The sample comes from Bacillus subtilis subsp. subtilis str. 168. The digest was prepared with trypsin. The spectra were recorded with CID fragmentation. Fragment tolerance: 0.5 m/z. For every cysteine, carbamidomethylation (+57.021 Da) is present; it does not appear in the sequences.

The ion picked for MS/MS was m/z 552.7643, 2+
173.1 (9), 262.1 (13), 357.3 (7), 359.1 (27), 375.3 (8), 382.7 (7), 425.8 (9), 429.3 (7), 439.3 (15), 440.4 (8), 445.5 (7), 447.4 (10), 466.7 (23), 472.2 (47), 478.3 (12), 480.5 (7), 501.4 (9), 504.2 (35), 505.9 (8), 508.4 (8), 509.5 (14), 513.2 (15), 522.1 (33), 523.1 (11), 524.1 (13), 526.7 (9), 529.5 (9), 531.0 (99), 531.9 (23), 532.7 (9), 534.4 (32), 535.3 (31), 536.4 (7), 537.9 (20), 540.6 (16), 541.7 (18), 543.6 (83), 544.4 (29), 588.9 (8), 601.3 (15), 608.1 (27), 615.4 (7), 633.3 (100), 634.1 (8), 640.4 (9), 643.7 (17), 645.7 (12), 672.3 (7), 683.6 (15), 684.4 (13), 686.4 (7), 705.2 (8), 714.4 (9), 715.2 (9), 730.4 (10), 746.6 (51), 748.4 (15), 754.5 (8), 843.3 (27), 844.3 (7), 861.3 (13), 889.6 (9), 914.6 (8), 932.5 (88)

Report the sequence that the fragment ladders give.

Converting the precursor at m/z 552.7643 (2+) to neutral mass gives 1103.514 Da.

We read the y series from the C-terminus, starting from water plus a proton (19.018):
y2 262.1: +243.1 = possibly D + K/Q, or E + N, or G + W, or R + S (order not shown)
y3 375.3: +113.2 = L/I
y4 504.2: +128.9 = E
y5 633.3: +129.1 = E
y6 746.6: +113.3 = L/I
y7 932.5: +185.9 = W
MH+ minus the last y ion: 172.0 = possibly A + T, or D + G (order not shown)

The b ladder begins at 1.007 (a proton) and is read from the N-terminus:
b? 173.1: +172.1 = possibly A + T, or D + G (order not shown)
b? 359.1: +186.0 = W
b? 472.2: +113.1 = L/I
b? 601.3: +129.1 = E
b? 730.4: +129.1 = E
b? 843.3: +112.9 = L/I
How far from the last b ion to MH+ minus water? 243.2 = possibly D + K/Q, or E + N, or G + W, or R + S (order not shown)

Sequence with mass gaps: <172.1>WLEEL<243.1>. Leu and Ile weigh the same, so both are written L.

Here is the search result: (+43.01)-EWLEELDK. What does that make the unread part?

172.1: (+43.01)-E, 172.048 by calculation
243.1: DK, 243.122 by calculation
Whole peptide: calculated 1103.514 Da, measured 1103.514.

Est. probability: 90%
Identified fragments: {"b1": 173.1, "y2": 262.1, "y3-H2O": 357.3, "b2": 359.1, "y3": 375.3, "y7++": 466.7, "b3": 472.2, "y4": 504.2, "prec-H2O++": 543.6, "b4": 601.3, "y5-H2O": 615.4, "y5": 633.3, "y5 13C": 634.1, "b5": 730.4, "y6": 746.6, "b6": 843.3, "b6 13C": 844.3, "y7": 932.5}